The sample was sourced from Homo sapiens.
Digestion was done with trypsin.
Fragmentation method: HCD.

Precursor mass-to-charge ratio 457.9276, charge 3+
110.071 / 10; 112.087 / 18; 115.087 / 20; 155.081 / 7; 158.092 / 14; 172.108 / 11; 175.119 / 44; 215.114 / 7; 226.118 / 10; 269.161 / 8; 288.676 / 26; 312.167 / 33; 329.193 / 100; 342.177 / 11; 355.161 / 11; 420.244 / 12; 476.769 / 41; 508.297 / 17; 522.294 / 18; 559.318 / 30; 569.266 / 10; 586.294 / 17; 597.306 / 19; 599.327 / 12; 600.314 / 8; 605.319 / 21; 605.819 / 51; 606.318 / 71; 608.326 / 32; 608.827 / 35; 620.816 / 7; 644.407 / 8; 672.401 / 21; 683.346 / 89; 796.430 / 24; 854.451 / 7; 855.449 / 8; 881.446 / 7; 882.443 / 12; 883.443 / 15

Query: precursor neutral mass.
1370.761 Da = 3 × (m/z − 1.00728).

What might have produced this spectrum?
[TMTpro]-DRLPQEPGR (99%)

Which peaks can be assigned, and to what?
112.087 (imm(R-NH3)), 155.081 (PG internal), 158.092 (y1-NH3), 175.119 (y1), 215.114 (y2-NH3), 226.118 (PQ internal), 288.676 (b2²⁺), 312.167 (y3-NH3), 329.193 (y3), 342.177 (y6²⁺), 355.161 (PQE internal), 420.244 (b1), 476.769 (y8²⁺), 522.294 (b6²⁺), 559.318 (b2-NH3), 569.266 (y5-NH3), 586.294 (y5), 599.327 (b8²⁺), 672.401 (b3-NH3), 683.346 (y6), 796.430 (y7)